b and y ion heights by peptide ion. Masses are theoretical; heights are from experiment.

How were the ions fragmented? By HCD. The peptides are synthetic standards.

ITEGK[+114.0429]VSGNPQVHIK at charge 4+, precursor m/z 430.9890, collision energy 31
147.113 : 17 y1
215.139 : 22 b2
260.197 : 13 y2
361.221 : 100 y6++
397.256 : 22 y3
418.243 : 8 y7++
440.918 : 1 y11+++
446.754 : 2 y8++
490.270 : 14 y9++
496.324 : 26 y4
536.622 : 1 y14+++
539.804 : 6 y10++
624.383 : 14 y5
643.341 : 5 b5
660.873 : 7 y11++
689.383 : 9 y12++
721.436 : 73 y6
742.409 : 1 b6
835.478 : 3 y7
892.500 : 6 y8
979.532 : 12 y9
1078.600 : 5 y10

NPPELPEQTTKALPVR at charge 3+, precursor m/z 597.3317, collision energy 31
175.119 : 7 y1
212.103 : 13 b2
309.156 : 2 b3
342.232 : 2 y6++
371.240 : 13 y3
392.756 : 2 y7++
438.198 : 2 b4
443.279 : 2 y8++
484.324 : 7 y4
507.309 : 6 y9++
551.282 : 2 b5
555.361 : 18 y5
571.830 : 3 y10++
620.356 : 100 y11++
676.898 : 40 y12++
683.456 : 8 y6
741.420 : 17 y13++
784.504 : 6 y7
789.946 : 78 y14++
838.473 : 1 y15++
885.552 : 6 y8
1013.610 : 3 y9
1142.653 : 2 y10
1239.706 : 13 y11

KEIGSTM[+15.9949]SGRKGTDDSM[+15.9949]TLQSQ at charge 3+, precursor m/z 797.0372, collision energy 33
147.076 : 72 y1
234.108 : 100 y2
258.145 : 11 b2
362.167 : 17 y3
371.229 : 14 b3
428.250 : 4 b4
475.251 : 2 y4
515.282 : 2 b5
532.264 : 3 b10++
732.859 : 9 b14++
770.357 : 3 y14++
790.373 : 16 b15++
833.889 : 6 b16++
907.419 : 13 b9
957.930 : 13 b18++
1014.472 : 29 b19++
1066.483 : 6 y20++
1078.502 : 16 b20++
1122.018 : 6 b21++
1131.005 : 3 y21++

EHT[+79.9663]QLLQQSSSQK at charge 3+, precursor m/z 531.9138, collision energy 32
147.113 : 26 y1
225.121 : 6 y4++
267.109 : 10 b2
275.171 : 7 y2
345.136 : 6 b5++
362.203 : 13 y3
401.678 : 8 b6++
448.123 : 6 b3
449.235 : 33 y4
536.267 : 84 y5
576.181 : 31 b4
664.326 : 89 y6
689.265 : 100 b5
792.385 : 52 y7
802.349 : 31 b6
905.469 : 14 y8
930.408 : 6 b7

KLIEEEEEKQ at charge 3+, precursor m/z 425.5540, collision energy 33
147.076 : 96 y1
242.186 : 32 b2
275.171 : 89 y2
355.270 : 100 b3
404.214 : 61 y3
484.313 : 57 b4
533.257 : 50 y4
613.356 : 46 b5
662.299 : 18 y5
742.398 : 14 b6

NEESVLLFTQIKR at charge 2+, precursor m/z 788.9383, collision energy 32
175.119 : 14 y1
244.093 : 49 b2
303.214 : 6 y2
373.135 : 32 b3
416.298 : 5 y3
453.282 : 2 y7++
460.167 : 17 b4
509.824 : 5 y8++
544.357 : 8 y4
559.236 : 8 b5
559.358 : 1 y9++
602.874 : 5 y10++
645.404 : 30 y5
667.396 : 7 y11++
672.320 : 8 b6
731.917 : 3 y12++
785.404 : 2 b7
792.473 : 81 y6
905.557 : 84 y7
1018.641 : 100 y8
1117.709 : 24 y9
1204.741 : 40 y10
1333.784 : 23 y11

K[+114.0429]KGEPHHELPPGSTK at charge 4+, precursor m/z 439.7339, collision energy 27
147.113 : 3 y1
245.137 : 4 y5++
248.160 : 3 y2
293.663 : 47 y6++
335.193 : 3 y3
353.177 : 6 b8+++
371.240 : 2 b2
390.872 : 5 b9+++
392.214 : 17 y4
464.741 : 9 b7++
483.256 : 5 y9++
489.267 : 70 y5
529.262 : 58 b8++
557.304 : 41 b4
585.804 : 100 b9++
586.320 : 84 y6
600.312 : 4 y11++
634.331 : 2 b10++
693.344 : 3 y13++
699.404 : 4 y7
757.392 : 3 y14++
791.416 : 6 b6
928.475 : 1 b7

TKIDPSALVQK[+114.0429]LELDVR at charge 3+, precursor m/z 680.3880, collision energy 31
175.119 : 16 y1
195.111 : 2 y3++
230.150 : 56 b2
274.187 : 31 y2
343.234 : 22 b3
389.214 : 24 y3
413.737 : 8 b8++
458.261 : 36 b4
463.271 : 4 b9++
493.785 : 19 y7++
502.298 : 32 y4
527.301 : 3 b10++
555.314 : 2 b5
557.814 : 20 y8++
607.349 : 22 y9++
631.341 : 74 y5
648.370 : 16 b11++
663.891 : 7 y10++
699.409 : 5 y11++
704.912 : 8 b12++
713.383 : 29 b7
742.925 : 4 y12++
744.425 : 90 y6
769.433 : 2 b13++
791.452 : 100 y13++
825.975 : 2 b14++
826.467 : 54 b8
848.965 : 34 y14++
883.488 : 7 b15++
905.507 : 38 y15++
925.535 : 35 b9
986.563 : 46 y7
1053.594 : 18 b10
1114.621 : 36 y8
1213.690 : 13 y9
1326.774 : 7 y10

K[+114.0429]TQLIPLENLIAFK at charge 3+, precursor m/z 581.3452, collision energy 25
147.113 : 2 y1
293.171 : 4 b4++
294.181 : 2 y2
344.193 : 1 b2
349.713 : 6 b5++
365.218 : 5 y3
398.240 : 5 b6++
472.251 : 7 b3
478.302 : 4 y4
522.808 : 100 y9++
576.325 : 1 b9++
579.350 : 2 y10++
585.336 : 75 b4
591.386 : 2 y5
632.867 : 2 b10++
698.420 : 54 b5
705.429 : 9 y6
795.472 : 1 b6
834.472 : 17 y7
908.556 : 1 b7
947.556 : 8 y8
1044.609 : 87 y9

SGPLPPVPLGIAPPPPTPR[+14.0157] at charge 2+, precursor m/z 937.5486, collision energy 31
242.114 : 9 b3
355.198 : 2 b4
613.866 : 2 y12++
648.372 : 13 b7
678.393 : 2 y6
760.453 : 100 y15++
775.446 : 16 y7
846.483 : 6 y8
865.522 : 1 y17++
1016.589 : 4 y10
1099.651 : 2 b12
1226.726 : 36 y12
1422.847 : 10 y14
1519.900 : 13 y15